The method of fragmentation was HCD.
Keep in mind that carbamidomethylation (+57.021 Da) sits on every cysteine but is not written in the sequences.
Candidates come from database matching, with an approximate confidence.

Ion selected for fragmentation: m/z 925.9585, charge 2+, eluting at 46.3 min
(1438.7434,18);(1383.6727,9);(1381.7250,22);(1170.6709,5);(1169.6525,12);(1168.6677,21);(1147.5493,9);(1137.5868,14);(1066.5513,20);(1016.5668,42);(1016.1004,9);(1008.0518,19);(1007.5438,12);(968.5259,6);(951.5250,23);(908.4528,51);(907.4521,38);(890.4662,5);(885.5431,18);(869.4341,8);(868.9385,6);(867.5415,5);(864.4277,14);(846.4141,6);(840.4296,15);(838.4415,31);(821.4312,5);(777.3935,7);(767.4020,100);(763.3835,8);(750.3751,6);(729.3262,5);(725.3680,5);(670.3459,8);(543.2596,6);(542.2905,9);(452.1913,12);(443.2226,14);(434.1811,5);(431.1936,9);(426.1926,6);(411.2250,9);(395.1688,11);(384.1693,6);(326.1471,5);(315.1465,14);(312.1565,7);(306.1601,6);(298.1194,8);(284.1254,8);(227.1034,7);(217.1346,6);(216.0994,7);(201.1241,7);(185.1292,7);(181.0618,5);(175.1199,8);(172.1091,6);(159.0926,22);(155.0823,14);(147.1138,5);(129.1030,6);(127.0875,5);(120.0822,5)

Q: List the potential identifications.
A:
1. GGGPGSGPFADLAPGAVHMR | 0.99

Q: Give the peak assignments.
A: y1 (175.1199), y2 (306.1601), y3 (443.2226), y4 (542.2905), y6 (670.3459), y7 (767.4020), y8 (838.4415), y9 (951.5250), y10 (1066.5513), y11 (1137.5868), y13 (1381.7250), y14 (1438.7434), y15²⁺ (763.3835), y17²⁺ (840.4296), y18²⁺ (868.9385), b5 (326.1471), y3-NH3 (426.1926), y7-NH3 (750.3751), b6-H2O (395.1688), b7-H2O (452.1913), internal GP-CO (127.0875), internal GP (155.0823), internal LA (185.1292), internal PFAD (431.1936), internal PGSGPF (543.2596), imm(F) (120.0822), y18²⁺ M+1 (869.4341)